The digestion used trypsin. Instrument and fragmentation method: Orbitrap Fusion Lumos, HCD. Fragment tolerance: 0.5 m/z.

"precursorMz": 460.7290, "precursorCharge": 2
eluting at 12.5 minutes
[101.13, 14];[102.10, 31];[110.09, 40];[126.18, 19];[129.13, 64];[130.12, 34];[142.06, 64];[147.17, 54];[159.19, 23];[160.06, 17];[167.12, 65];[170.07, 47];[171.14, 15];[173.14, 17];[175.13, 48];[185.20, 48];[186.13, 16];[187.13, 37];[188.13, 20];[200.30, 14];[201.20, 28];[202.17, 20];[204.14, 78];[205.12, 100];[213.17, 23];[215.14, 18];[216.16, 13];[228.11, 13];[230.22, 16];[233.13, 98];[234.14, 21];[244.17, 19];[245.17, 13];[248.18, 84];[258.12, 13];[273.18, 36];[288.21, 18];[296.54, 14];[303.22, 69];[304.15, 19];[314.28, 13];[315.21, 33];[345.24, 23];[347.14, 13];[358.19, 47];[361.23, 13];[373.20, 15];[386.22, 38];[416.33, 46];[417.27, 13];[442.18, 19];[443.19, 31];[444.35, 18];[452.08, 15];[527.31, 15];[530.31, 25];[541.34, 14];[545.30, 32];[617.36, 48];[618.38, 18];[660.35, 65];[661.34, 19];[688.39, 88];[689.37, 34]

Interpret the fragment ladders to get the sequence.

For precursor m/z 460.7290 and charge 2+: neutral mass 919.443 Da.

Series: y; read from: C-terminus; start: water plus a proton (19.018):
y1 147.17: +128.15 = K/Q
y2 204.14: +56.97 = G
y3 303.22: +99.08 = V
y4 416.33: +113.11 = L/I
y5 530.31: +113.98 = N
y6 617.36: +87.05 = S
y7 688.39: +71.03 = A
What remains between the final y ion and the whole peptide (MH+)? 232.06 = maybe C + E, or M + T; order not shown

Start at 1.007 (a proton) and follow the b series from the N-terminus:
b2 233.13: +232.12 = maybe C + E, or M + T; order not shown
b3 304.15: +71.02 = A

Together the steps give (232.12 Da)ASNLVG(K/Q), with each open stretch written as its mass. Leu and Ile weigh the same, so both are written L.

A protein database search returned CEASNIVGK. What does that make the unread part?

The gap of 232.12 is CE, calculated 232.052.
Total: 919.443 Da calculated, 919.443 Da from the precursor.

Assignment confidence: 99%
Peaks accounted for:
  205.12 a2
  233.13 b2
  688.39 y7
  204.14 y2
  303.22 y3
  129.13 y1-H2O
  147.17 y1
  617.36 y6
  416.33 y4
  689.37 y7+i
  530.31 y5
  304.15 b3
  618.38 y6+i
  215.14 b2-H2O
  373.20 b4-H2O
  417.27 y4+i